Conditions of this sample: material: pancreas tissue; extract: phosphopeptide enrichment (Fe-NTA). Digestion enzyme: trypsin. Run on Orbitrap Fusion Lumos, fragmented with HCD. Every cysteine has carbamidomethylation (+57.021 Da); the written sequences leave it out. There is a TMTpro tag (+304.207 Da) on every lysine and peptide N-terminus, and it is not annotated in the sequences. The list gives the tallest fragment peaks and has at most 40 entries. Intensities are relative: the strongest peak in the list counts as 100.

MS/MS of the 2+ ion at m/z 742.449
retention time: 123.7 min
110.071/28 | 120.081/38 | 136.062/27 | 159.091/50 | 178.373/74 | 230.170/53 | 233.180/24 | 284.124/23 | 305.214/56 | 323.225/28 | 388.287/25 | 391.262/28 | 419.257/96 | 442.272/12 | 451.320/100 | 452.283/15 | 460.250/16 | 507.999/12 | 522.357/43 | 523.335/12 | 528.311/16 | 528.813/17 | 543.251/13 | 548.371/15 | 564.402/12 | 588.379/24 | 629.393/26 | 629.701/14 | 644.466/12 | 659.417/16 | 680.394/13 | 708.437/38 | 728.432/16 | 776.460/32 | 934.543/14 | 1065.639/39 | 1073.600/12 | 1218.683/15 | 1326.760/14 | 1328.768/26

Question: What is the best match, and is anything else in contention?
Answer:
- NPLFWAK (98%)

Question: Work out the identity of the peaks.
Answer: 451.320 y1; 419.257 b1; 305.214 tag ion; 159.091 immonium W; 522.357 y2; 1065.639 y6; 708.437 y3; 120.081 immonium F; 776.460 b4; 391.262 a1; 629.393 b3

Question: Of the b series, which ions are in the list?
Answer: b1, b3 and b4.